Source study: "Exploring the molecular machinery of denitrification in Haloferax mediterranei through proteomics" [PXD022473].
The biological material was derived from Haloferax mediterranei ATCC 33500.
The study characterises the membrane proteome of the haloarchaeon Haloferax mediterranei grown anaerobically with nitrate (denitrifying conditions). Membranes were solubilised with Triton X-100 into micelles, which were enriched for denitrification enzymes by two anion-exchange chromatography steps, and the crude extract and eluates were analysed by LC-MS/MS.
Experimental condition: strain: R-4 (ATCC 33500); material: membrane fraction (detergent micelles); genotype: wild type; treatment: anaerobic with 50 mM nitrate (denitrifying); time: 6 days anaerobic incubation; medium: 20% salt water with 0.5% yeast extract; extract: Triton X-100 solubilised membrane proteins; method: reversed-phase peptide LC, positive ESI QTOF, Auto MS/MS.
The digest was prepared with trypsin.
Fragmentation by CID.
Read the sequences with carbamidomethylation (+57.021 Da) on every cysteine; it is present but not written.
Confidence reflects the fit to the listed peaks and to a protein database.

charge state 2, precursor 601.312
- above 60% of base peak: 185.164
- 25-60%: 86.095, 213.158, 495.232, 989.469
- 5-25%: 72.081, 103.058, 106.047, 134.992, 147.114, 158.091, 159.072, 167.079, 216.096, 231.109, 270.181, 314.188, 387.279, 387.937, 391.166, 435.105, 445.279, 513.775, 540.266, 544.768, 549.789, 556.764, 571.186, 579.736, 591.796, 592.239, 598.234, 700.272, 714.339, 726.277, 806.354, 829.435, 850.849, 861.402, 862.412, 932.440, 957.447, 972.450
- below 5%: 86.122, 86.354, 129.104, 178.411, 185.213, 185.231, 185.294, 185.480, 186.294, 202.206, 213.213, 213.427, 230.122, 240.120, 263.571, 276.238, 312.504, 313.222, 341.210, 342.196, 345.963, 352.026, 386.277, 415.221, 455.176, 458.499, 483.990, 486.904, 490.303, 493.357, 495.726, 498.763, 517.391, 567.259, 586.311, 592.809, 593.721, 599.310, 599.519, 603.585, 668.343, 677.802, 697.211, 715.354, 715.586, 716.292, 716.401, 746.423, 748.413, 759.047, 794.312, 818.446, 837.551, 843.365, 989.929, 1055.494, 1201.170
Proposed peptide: LVGAFDDHTVK
Reliability: 0.99
Modified residues: none
Share of listed intensity explained: 46%
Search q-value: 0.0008
Precursor neutral mass: 1200.609 Da
Order not shown by the fragments: D7-V10
Assignments: immonium V = 72.081 | immonium L/I = 86.095 | y1 = 147.114 | a2 = 185.164 | b2 = 213.158 | b3 = 270.181 | a4 = 313.222 | b4 = 341.210 | y9++ = 495.232 | y10++ = 544.768 | prec-NH3++ = 592.809 | y5 = 599.310 | y6 = 714.339 | y7 = 861.402 | y8 = 932.440 | y9-NH3 = 972.450 | y9 = 989.469 | b10 = 1055.494